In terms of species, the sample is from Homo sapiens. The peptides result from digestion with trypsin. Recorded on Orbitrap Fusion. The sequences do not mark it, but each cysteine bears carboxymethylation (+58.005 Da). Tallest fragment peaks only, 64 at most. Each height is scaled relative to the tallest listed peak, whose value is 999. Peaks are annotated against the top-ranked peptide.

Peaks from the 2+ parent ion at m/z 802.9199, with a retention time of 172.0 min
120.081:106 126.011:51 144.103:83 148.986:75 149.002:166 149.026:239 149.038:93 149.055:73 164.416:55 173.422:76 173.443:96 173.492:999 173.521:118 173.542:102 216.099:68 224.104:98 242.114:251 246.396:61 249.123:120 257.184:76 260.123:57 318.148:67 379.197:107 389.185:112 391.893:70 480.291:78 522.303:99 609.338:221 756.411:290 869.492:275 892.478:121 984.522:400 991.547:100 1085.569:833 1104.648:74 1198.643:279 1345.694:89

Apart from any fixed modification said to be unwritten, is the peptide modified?
Nope.

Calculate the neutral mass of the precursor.
1603.825 Da, the result of (m/z minus 1.00728) times 2.

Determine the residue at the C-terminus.
Arginine, written R.

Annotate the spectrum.
522.303 (y4) | 609.338 (y5 +S) | 756.411 (y6 +F) | 869.492 (y7 +L) | 984.522 (y8 +D) | 1085.569 (y9 +T) | 1198.643 (y10 +L) | 1345.694 (y11 +F) | 260.123 (b3 +AST) | 242.114 (b3-H2O) | 389.185 (b4-H2O) | 249.123 (int(TF)) | 120.081 (immonium F)

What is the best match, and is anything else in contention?
ASTFLTDLFSTVFR (0.99)

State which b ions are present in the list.
b3.